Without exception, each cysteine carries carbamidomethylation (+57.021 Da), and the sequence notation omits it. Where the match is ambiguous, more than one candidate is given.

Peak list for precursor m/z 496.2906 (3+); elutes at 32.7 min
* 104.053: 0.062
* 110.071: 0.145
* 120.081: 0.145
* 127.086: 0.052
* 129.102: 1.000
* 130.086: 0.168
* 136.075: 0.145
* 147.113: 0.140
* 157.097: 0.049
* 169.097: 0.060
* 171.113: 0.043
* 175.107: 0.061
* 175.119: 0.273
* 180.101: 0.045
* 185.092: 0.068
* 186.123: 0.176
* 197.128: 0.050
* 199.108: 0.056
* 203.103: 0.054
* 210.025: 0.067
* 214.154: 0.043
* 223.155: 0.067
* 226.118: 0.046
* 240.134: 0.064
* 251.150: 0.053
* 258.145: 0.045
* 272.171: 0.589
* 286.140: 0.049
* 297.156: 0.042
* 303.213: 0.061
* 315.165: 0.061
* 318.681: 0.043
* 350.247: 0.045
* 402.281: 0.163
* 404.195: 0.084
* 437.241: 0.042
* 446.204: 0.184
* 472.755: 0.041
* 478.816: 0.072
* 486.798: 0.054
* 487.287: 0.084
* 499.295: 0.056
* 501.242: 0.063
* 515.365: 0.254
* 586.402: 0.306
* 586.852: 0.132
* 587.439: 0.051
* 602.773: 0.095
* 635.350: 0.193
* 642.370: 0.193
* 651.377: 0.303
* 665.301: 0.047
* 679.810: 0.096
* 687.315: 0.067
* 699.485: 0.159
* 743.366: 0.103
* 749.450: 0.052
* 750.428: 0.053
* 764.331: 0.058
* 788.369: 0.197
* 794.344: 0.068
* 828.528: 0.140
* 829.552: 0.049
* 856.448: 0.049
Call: GKESEKELALVKR [very strong, 99%]
Mods: none; Molecular formula: C64H115N19O21; Monoisotopic mass: 1485.8515 Da; Precursor error: -1.0 ppm; Matched intensity: 32%; From protein: Cation-dependent mannose-6-phosphate receptor (M6PR, P20645); Location: 39-51; Protein's organism: Homo sapiens; Order not fixed by the main ion series: G1-K2, S4-E5
Explained peaks:
* 104.053: 0.062 ?
* 110.071: 0.145 ?
* 120.081: 0.145 ?
* 127.086: 0.052 ?
* 129.102: 1.000 ?
* 130.086: 0.168 ?
* 136.075: 0.145 ?
* 147.113: 0.140 ?
* 157.097: 0.049 ?
* 169.097: 0.060 b2-NH3+
* 171.113: 0.043 ?
* 175.107: 0.061 ?
* 175.119: 0.273 y1+
* 180.101: 0.045 ?
* 185.092: 0.068 ?
* 186.123: 0.176 b2+
* 197.128: 0.050 ?
* 199.108: 0.056 ?
* 203.103: 0.054 ?
* 210.025: 0.067 ?
* 214.154: 0.043 ?
* 223.155: 0.067 ?
* 226.118: 0.046 ?
* 240.134: 0.064 ?
* 251.150: 0.053 ?
* 258.145: 0.045 ?
* 272.171: 0.589 ?
* 286.140: 0.049 ?
* 297.156: 0.042 b3-H2O+
* 303.213: 0.061 y2+
* 315.165: 0.061 b3+
* 318.681: 0.043 ?
* 350.247: 0.045 y6++
* 402.281: 0.163 y3+
* 404.195: 0.084 ?
* 437.241: 0.042 ?
* 446.204: 0.184 ?
* 472.755: 0.041 ?
* 478.816: 0.072 y8++
* 486.798: 0.054 ?
* 487.287: 0.084 ?
* 499.295: 0.056 ?
* 501.242: 0.063 ?
* 515.365: 0.254 y4+
* 586.402: 0.306 y5+
* 586.852: 0.132 y10++
* 587.439: 0.051 ?
* 602.773: 0.095 ?
* 635.350: 0.193 ?
* 642.370: 0.193 y11-H2O++
* 651.377: 0.303 y11++
* 665.301: 0.047 ?
* 679.810: 0.096 ?
* 687.315: 0.067 ?
* 699.485: 0.159 y6+
* 743.366: 0.103 ?
* 749.450: 0.052 ?
* 750.428: 0.053 ?
* 764.331: 0.058 ?
* 788.369: 0.197 ?
* 794.344: 0.068 ?
* 828.528: 0.140 y7+
* 829.552: 0.049 ?
* 856.448: 0.049 ?

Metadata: Sample species: Homo sapiens. Sample conditions: material: lung tissue; clinical group: lung adenocarcinoma tumor; method: nanoLC-MS/MS, Q Exactive Plus, data-dependent, label-free. The proteins had been digested by trypsin. The method of fragmentation was HCD.